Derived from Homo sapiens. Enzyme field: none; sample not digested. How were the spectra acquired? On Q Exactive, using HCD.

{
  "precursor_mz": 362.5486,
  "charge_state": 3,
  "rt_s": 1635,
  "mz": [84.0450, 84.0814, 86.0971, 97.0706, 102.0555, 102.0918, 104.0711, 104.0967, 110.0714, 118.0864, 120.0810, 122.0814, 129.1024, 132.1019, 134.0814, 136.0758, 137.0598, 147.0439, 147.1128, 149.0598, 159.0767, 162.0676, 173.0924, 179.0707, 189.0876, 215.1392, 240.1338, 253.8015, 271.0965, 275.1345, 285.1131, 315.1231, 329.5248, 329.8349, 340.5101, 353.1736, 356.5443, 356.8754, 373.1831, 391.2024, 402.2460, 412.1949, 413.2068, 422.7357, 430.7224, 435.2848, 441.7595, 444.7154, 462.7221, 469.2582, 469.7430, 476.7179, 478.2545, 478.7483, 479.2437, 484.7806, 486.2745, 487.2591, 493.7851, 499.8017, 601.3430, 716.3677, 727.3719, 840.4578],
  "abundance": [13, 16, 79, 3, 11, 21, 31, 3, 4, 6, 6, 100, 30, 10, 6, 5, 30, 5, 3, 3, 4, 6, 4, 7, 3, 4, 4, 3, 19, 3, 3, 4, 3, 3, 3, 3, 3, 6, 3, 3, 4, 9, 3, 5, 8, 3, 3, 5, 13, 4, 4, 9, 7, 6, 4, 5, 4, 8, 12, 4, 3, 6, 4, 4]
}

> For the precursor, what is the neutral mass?
The neutral mass is 1084.624 Da, from (m/z − 1.00728) × 3.

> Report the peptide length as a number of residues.
Length: 9 residues.

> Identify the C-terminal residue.
Valine, i.e. V.

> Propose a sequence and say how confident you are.
SERPKEIKV, 0.99

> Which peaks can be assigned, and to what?
y1 118.0864; y7^2 435.2848; y8^2 499.8017; b3 373.1831; b6 727.3719; b7 840.4578; b8^2 484.7806; a2 189.0876; prec-H2O^3 356.5443; prec-NH3^3 356.8754; immonium E-H2O 84.0450; immonium K-NH3 84.0814; immonium L/I 86.0971; immonium E 102.0555